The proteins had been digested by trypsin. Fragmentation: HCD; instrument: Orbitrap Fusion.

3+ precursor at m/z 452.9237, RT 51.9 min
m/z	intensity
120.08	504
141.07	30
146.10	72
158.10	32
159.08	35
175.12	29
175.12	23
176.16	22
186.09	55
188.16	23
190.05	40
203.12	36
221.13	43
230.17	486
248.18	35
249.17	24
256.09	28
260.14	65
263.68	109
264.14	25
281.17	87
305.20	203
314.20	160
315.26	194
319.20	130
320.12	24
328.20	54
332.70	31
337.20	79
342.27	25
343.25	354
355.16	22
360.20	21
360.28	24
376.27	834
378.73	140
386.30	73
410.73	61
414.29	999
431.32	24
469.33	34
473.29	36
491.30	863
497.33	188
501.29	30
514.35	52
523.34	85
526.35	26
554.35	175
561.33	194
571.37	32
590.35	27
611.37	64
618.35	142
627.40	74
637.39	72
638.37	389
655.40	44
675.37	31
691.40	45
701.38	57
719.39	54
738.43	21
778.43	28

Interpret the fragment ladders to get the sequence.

Precursor at m/z 452.9237 and 3+, hence neutral mass 1355.749 Da.

y ions, from the C-terminus, starting at water plus a proton (19.018):
y1 376.27: +357.25 = K(+229.16)
y2 491.30: +115.03 = D
y3 638.37: +147.07 = F
Remaining mass between the last y ion and MH+: 718.39 = an open gap

b ladder, read from the N-terminal end, beginning with a proton (1.007):
b1 343.25: +342.24 = L/I with the terminal +229.16
b2 414.29: +71.04 = A
b3 561.33: +147.04 = M(+15.99)
b4 618.35: +57.02 = G
b5 719.39: +101.04 = T
From the last b ion to the whole peptide (MH+ - H2O): 619.36 = an open gap

Peptide match (tmt)-IAM(ox)GTFDK(tmt); calc. mass 1355.752 Da. The ladders do not distinguish L from I.

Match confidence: 99%
What each peak is: imm(F) 120.08, internal GT-H2O 141.07, internal GT 159.08, whole tag 230.17, a1 315.26, b1 343.25, y1 376.27, a2 386.30, b2 414.29, y2-H2O 473.29, y2 491.30, b3-CH4SO 497.33, b4-CH4SO 554.35, b3 561.33, a4 590.35, b4 618.35, y3 638.37, b5-CH4SO 655.40, a5 691.40, b5-H2O 701.38, b5 719.39, y5-H2O 778.43